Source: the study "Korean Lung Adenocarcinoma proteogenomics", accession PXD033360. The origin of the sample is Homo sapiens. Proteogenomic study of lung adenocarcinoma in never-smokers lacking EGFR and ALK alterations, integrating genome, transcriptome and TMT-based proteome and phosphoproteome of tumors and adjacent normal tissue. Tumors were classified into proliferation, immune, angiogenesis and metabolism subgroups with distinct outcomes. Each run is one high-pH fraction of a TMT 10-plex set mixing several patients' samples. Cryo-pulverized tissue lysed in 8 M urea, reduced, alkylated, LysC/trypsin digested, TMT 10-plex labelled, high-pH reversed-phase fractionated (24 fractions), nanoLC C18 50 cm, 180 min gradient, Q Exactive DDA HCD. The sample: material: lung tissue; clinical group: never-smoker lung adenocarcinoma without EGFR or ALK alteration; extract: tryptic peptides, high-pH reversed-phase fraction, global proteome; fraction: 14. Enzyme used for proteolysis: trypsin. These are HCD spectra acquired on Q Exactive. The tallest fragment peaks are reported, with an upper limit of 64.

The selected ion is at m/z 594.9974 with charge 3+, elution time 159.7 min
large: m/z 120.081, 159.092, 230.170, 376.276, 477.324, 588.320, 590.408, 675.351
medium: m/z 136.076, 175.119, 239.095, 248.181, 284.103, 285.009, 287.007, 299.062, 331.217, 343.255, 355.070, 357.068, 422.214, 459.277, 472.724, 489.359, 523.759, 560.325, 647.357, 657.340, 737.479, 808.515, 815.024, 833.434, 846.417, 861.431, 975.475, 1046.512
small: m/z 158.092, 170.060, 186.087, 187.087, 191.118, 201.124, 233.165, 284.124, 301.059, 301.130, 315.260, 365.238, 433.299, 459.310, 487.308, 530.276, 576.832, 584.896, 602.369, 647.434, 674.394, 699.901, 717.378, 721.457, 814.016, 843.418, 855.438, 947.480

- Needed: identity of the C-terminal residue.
  K = lysine.

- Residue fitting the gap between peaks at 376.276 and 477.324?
  A residue mass of 101.048, that of threonine (T), matches the observed gap of 101.048.

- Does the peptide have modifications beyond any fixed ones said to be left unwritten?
  Yes. To report: a TMT 6/10/11-plex tag on the N-terminus and a TMT 6/10/11-plex tag on K11.

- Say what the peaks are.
  376.276 = y1, 477.324 = y2, 590.408 = y3, 737.479 = y4, 808.515 = y5, 331.217 = b1, 459.277 = b2, 588.320 = b3, 675.351 = b4, 861.431 = b5, 975.475 = b6, 1046.512 = b7, 459.310 = y2-H2O, 657.340 = b4-H2O, 843.418 = b5-H2O, 560.325 = a3, 647.357 = a4, 833.434 = a5, 947.480 = a6, 158.092 = internal-NA-CO, 186.087 = internal-NA, 301.130 = internal-WN, 120.081 = imm(F), 159.092 = imm(W), 230.170 = tag ion

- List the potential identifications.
  [TMT6plex]-TQESWNAFLTK[TMT6plex]
Chance of being right: 99%

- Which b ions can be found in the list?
  b1, b2, b3, b4, b5, b6 and b7.

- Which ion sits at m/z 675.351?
  m/z 675.351 is identified as b4, representing the first 4 residues (TQES), charge 1+.